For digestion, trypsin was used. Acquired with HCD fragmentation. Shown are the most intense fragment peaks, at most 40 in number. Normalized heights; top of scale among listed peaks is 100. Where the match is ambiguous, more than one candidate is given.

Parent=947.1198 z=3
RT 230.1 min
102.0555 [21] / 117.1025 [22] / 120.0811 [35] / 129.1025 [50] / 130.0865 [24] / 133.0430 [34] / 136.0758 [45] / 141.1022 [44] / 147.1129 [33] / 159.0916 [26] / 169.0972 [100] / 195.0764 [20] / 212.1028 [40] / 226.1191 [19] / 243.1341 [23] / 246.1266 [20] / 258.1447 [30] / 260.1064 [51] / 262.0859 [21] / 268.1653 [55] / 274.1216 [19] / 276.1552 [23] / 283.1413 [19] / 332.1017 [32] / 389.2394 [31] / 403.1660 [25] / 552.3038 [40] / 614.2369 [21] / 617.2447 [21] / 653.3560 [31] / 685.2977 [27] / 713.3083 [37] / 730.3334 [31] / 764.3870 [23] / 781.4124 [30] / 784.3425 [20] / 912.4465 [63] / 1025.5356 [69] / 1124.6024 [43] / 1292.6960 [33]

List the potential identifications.
VC(+57.02)GNWLAETC(+57.02)LENPAVIMQTYLEK - 0.99

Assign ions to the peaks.
169.0972 = internal PA, 1025.5356 = y8, 912.4465 = y7, 268.1653 = internal PAV, 260.1064 = b2, 129.1025 = y1-H2O, 136.0758 = Imm-Y, 141.1022 = internal PA-CO, 1124.6024 = y9, 212.1028 = internal NP, 552.3038 = y4, 713.3083 = b6-NH3, 133.0430 = Imm-C(cam), 147.1129 = y1, 1292.6960 = y11, 332.1017 = internal C(+57.02)GN, 389.2394 = y3, 653.3560 = y5, 730.3334 = b6, 781.4124 = y6, 258.1447 = y2-H2O, 159.0916 = Imm-W, 403.1660 = internal C(+57.02)LE, 130.0865 = y1-NH3, 276.1552 = y2, 764.3870 = y6-NH3, 243.1341 = internal LE, 102.0555 = Imm-E, 262.0859 = internal TC(+57.02), 617.2447 = b5, 784.3425 = b7-NH3, 246.1266 = internal C(+57.02)L-CO, 274.1216 = internal C(+57.02)L, 283.1413 = internal NPA

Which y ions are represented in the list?
y1, y2, y3, y4, y5, y6, y7, y8, y9 and y11.

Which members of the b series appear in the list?
b2, b5 and b6.